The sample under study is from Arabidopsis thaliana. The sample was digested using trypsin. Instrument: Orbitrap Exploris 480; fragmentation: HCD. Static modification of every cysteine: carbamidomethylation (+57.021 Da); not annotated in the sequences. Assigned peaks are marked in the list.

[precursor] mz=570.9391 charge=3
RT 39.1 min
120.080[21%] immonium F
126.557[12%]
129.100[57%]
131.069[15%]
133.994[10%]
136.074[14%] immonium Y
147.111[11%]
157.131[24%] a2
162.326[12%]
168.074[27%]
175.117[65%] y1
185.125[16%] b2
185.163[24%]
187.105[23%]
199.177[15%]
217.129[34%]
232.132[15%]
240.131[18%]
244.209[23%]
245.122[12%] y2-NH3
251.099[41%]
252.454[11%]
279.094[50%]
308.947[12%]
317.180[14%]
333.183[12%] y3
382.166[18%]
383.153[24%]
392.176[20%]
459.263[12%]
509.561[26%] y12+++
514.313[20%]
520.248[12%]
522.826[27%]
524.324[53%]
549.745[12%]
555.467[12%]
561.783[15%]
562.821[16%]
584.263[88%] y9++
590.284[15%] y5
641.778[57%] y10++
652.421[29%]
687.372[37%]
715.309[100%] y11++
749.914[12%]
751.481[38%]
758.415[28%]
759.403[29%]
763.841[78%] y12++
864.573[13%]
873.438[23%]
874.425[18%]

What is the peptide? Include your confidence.
IAPFDERYEQEASR (almost certain)